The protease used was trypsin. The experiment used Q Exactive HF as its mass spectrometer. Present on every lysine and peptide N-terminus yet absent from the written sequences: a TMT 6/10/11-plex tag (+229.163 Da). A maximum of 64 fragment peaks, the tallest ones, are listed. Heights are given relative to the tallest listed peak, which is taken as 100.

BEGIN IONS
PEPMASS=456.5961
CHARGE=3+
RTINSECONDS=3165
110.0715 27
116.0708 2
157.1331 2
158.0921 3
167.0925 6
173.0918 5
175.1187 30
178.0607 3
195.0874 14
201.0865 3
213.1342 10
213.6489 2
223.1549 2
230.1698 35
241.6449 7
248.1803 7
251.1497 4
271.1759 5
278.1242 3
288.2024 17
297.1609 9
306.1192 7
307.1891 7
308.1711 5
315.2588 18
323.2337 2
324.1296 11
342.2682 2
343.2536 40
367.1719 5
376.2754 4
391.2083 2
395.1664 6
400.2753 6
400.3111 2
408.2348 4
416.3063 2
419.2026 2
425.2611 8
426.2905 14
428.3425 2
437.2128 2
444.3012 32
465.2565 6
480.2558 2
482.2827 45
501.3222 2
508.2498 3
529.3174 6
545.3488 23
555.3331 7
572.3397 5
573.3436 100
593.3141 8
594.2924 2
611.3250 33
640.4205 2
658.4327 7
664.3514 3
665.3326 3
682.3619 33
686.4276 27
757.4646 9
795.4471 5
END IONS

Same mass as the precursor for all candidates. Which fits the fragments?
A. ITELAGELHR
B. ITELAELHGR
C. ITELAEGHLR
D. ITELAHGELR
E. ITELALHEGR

Option C, ITELAEGHLR.

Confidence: secure, 99%
Marked peaks: 175.12 -> y_1, 288.20 -> y_2, 425.26 -> y_3, 213.13 -> y_3²⁺, 482.28 -> y_4, 241.64 -> y_4²⁺, 611.33 -> y_5, 682.36 -> y_6, 795.45 -> y_7, 343.25 -> b_1, 444.30 -> b_2, 573.34 -> b_3, 686.43 -> b_4, 757.46 -> b_5, 158.09 -> y_1-NH3, 271.18 -> y_2-NH3, 408.23 -> y_3-NH3, 465.26 -> y_4-NH3, 593.31 -> y_5-H2O, 594.29 -> y_5-NH3, 297.16 -> y_5-H2O²⁺, 664.35 -> y_6-H2O, 665.33 -> y_6-NH3, 426.29 -> b_2-H2O, 555.33 -> b_3-H2O, 315.26 -> a_1, 416.31 -> a_2, 545.35 -> a_3, 658.43 -> a_4, 167.09 -> int GH-CO, 173.09 -> int AE-CO, 195.09 -> int GH, 201.09 -> int AE, 223.15 -> int HL-CO, 251.15 -> int HL, 306.12 -> int EGH-H2O, 308.17 -> int GHL, 324.13 -> int EGH, 395.17 -> int AEGH, 437.21 -> int EGHL, 110.07 -> immonium H, 230.17 -> cleaved tag